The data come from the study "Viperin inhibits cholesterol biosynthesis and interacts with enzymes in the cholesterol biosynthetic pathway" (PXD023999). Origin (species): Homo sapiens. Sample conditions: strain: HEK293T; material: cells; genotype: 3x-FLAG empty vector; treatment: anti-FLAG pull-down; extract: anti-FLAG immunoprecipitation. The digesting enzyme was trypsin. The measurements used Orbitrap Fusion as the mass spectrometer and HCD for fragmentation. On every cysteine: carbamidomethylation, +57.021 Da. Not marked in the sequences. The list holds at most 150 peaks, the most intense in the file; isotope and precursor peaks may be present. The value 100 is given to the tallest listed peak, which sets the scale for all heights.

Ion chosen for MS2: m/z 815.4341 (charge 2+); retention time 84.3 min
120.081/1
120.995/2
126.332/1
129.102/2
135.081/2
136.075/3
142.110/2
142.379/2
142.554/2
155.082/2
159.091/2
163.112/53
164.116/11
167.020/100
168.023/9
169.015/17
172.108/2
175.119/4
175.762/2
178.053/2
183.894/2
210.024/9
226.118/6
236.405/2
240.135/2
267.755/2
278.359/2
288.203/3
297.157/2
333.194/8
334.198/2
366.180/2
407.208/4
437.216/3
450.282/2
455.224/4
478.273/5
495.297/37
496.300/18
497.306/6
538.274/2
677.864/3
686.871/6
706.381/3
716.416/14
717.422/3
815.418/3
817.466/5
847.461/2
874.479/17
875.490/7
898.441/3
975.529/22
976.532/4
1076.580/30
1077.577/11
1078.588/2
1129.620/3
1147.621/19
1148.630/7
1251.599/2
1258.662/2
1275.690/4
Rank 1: VTGPQATTGTPLVTMR, probability 99%
Modified residues: none
Chemical formula: C69H120N20O23S
Monoisotopic mass: 1628.8556 Da
Precursor error: -1.2 ppm
Matched intensity: 33%
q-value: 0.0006
Protein's organism: Homo sapiens
Measured neutral mass: 1628.854 Da
Order not shown by the fragments: V1-G3, P11-V13, T14-M15
Matched peaks:
m/z 175.119: y1
m/z 240.135: b3-H2O
m/z 297.157: internal-PQA
m/z 407.208: y3
m/z 677.864: y13-H2O++
m/z 686.871: y13++
m/z 706.381: y14-H2O++
m/z 716.416: y6
m/z 717.422: y6 isotope
m/z 817.466: y7
m/z 874.479: y8
m/z 975.529: y9
m/z 976.532: y9 isotope
m/z 1076.580: y10
m/z 1077.577: y10 isotope
m/z 1078.588: y10 2nd isotope
m/z 1129.620: y11-H2O
m/z 1147.621: y11
m/z 1148.630: y11 isotope
m/z 1258.662: y12-NH3
m/z 1275.690: y12